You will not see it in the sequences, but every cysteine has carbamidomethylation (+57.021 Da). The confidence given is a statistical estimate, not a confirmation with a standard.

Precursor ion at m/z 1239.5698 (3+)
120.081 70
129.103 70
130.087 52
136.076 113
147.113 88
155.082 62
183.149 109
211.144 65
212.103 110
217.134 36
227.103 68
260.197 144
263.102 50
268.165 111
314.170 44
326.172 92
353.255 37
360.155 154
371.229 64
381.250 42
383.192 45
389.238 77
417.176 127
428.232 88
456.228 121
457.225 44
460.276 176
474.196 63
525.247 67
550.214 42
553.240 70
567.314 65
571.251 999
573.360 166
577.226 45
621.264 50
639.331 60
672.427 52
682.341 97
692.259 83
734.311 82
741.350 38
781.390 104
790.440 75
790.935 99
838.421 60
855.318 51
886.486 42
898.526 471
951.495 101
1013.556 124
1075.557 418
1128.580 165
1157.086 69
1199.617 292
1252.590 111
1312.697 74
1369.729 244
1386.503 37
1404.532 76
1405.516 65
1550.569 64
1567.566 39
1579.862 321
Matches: {"FDESAYDSM(ox)DNLYPGGPFDPLGLADDPEVLAELK": "almost certain"}
Matched intensity: 80% | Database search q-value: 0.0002 | Source protein: Chlorophyll a-b binding protein, chloroplastic (D9Q98_000506, A0A9D4TYD8) | Residues: 201-234 | Organism: Chlorella vulgaris | Precursor neutral mass: 3715.688 Da
What each peak is: internal-PGGPFD 571.251 | y8 898.526 | y21++ 1075.557 | y15 1579.862 | y11 1199.617 | y13 1369.729 | y4 460.276 | y5 573.360 | y10 1128.580 | internal-PFD 360.155 | y2 260.197 | internal-GPFD 417.176 | y9 1013.556 | Imm-Y 136.076 | internal-PLG 268.165 | internal-PGG 212.103 | internal-PL-CO 183.149 | y15++ isotope 790.935 | internal-DPL 326.172 | y1 147.113 | y3 389.238 | b12 1404.532 | y15++ 790.440 | y12 1312.697 | y1-H2O 129.103 | Imm-F 120.081 | y22++ 1157.086 | internal-PE 227.103 | internal-PLGLAD 567.314 | internal-PL 211.144 | b13-NH3 1550.569 | y3-H2O 371.229 | internal-PG 155.082 | internal-PEVLAE 639.331 | y1-NH3 130.087 | y6 672.427 | b2 263.102 | internal-DPLG 383.192 | internal-LAE 314.170 | b5 550.214 | internal-PLGL 381.250 | b12-H2O 1386.503

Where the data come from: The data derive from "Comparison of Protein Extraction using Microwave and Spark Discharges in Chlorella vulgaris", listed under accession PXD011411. The sample analysed here came from Chlorella vulgaris. Proteolytic enzyme: trypsin. Setup: Q Exactive, HCD.